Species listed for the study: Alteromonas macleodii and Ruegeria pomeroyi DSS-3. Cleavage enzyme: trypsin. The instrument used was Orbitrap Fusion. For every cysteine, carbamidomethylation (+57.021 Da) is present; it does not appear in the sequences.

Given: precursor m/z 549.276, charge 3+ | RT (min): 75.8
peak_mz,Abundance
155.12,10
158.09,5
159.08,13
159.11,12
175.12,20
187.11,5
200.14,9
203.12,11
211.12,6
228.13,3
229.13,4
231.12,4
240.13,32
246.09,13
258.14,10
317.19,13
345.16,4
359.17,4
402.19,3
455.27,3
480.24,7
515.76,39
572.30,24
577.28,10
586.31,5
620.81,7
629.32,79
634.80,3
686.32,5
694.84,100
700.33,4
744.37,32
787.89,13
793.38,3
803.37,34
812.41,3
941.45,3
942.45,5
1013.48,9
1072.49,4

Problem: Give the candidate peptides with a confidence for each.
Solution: ASVMNIARPEMEAAR
Confidence: 0.99
Alternatives: n/a

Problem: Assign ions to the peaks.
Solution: y12++ = 694.84, y11++ = 629.32, y9++ = 515.76, y7 = 803.37, y13++ = 744.37, b3-H2O = 240.13, y10++ = 572.30, y1 = 175.12, y14++ = 787.89, y3 = 317.19, b2 = 159.08, MN internal = 246.09, SV-CO internal = 159.11, VM-CO internal = 203.12, b3 = 258.14, y5 = 577.28, y9-NH3 = 1013.48, NI-CO internal = 200.14, y11-NH3++ = 620.81, y8++ = 480.24, y12-NH3++ = 686.32, y8-NH3 = 942.45, y1-NH3 = 158.09, SV internal = 187.11, VM internal = 231.12, y2-NH3 = 229.13, MNI internal = 359.17, VMN internal = 345.16, NIAR internal = 455.27, y7++ = 402.19, NI internal = 228.13

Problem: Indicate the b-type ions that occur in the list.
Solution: b2 and b3.

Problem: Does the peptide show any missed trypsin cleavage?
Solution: No missed sites.